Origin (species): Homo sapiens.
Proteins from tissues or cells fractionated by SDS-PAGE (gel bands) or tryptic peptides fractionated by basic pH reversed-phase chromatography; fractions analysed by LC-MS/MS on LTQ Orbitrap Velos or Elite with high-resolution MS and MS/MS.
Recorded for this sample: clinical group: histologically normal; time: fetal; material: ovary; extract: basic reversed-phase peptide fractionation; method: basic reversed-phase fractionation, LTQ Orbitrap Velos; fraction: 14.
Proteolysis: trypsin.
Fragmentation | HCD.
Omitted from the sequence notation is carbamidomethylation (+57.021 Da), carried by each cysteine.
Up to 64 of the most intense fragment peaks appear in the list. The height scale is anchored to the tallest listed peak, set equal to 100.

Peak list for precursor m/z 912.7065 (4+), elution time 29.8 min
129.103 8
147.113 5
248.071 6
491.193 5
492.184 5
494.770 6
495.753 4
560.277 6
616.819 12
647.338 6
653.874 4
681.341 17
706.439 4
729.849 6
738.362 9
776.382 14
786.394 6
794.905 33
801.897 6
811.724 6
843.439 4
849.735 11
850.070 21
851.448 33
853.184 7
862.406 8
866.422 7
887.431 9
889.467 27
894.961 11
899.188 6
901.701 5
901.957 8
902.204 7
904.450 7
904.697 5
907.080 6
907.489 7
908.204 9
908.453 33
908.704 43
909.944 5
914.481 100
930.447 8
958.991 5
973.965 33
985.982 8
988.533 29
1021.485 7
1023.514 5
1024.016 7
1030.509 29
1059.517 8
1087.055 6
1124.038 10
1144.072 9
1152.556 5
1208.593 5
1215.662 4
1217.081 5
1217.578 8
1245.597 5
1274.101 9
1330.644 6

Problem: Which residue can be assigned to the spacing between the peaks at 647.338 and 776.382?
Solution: The interval measures 129.044 and matches glutamate (E), residue mass 129.043.

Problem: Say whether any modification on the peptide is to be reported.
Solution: The answer is yes: cyclisation to pyroglutamate on the N-terminus.

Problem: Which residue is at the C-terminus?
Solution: Residue: lysine (K).

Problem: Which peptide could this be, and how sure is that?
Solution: [-17.0265]-QQHDKEIKELENLLSQEEEENIVLEEENKK (confidence 99%)

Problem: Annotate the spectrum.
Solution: 129.103 (y1-H2O); 147.113 (y1); 492.184 (b4); 494.770 (y8²⁺); 495.753 (b8²⁺); 560.277 (b9²⁺); 616.819 (b10²⁺); 647.338 (y5); 681.341 (b11²⁺); 729.849 (b12-NH3²⁺); 738.362 (b12²⁺); 776.382 (y6); 786.394 (b13-NH3²⁺); 794.905 (b13²⁺); 801.897 (y13²⁺); 811.724 (b20³⁺); 849.735 (b21³⁺); 850.070 (b21³⁺ isotope); 851.448 (b14²⁺); 862.406 (b7); 866.422 (y14²⁺); 887.431 (b22³⁺); 889.467 (y7); 894.961 (b15²⁺); 908.204 (prec-H2O⁴⁺); 908.453 (prec-NH3⁴⁺); 908.704 (prec-NH3⁴⁺ isotope); 930.447 (y15²⁺); 958.991 (b16²⁺); 973.965 (y16²⁺); 988.533 (y8); 1023.514 (b17²⁺); 1024.016 (b17²⁺ isotope); 1030.509 (y17²⁺); 1087.055 (y18²⁺); 1144.072 (y19²⁺); 1152.556 (b19²⁺); 1208.593 (y20²⁺); 1215.662 (y10); 1217.081 (b20²⁺); 1217.578 (b20²⁺ isotope); 1274.101 (b21²⁺); 1330.644 (b22²⁺)

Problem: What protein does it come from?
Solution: Golgin subfamily B member 1 (GOLGB1, Q14789), residues 2404 to 2433.